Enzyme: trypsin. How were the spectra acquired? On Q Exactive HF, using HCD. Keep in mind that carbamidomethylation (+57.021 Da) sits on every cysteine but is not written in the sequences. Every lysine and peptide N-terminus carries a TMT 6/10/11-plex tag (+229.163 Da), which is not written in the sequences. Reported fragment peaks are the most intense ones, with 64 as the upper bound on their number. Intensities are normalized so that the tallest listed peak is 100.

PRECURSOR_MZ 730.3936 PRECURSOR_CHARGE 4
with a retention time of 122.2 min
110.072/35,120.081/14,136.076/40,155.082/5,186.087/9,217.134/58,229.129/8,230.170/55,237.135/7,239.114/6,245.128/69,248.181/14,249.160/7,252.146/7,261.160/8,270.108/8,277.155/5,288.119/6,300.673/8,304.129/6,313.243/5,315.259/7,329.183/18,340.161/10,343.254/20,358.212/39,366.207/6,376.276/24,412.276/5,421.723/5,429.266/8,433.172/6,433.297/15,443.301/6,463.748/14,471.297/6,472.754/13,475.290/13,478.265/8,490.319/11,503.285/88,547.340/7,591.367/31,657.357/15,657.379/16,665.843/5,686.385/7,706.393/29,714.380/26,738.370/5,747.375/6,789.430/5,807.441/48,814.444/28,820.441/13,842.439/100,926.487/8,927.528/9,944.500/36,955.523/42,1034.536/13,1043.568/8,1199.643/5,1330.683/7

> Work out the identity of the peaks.
y1 376.276
y2 490.319
y3 591.367
y4 706.393
y5 807.441
y6 944.500
y6++ 472.754
y7 1043.568
y10 1330.683
y10++ 665.843
y11++ 747.375
b1 343.254
b2 503.285
b4 657.357
b5 714.380
b6 842.439
b7 955.523
b9 1199.643
y5-H2O 789.430
y6-H2O 926.487
y6-H2O++ 463.748
y11-H2O++ 738.370
a1 315.259
a2 475.290
a5 686.385
a6 814.444
a7 927.528
internal PG 155.082
internal GQ 186.087
internal PF-CO 217.134
internal VH 237.135
internal HT 239.114
internal PF 245.128
internal LY-CO 249.160
internal FL 261.160
internal GTE-H2O 270.108
internal LY 277.155
internal GTE 288.119
internal PGGQ 340.161
internal LPF 358.212
internal LPFL 471.297
imm H 110.072
imm F 120.081
imm Y 136.076
intact tag 230.170

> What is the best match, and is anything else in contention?
LCPGGQLPFLLYGTEVHTDTNK 0.99

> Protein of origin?
Chloride intracellular channel protein 1 (CLIC1, O00299), residues 58 to 79.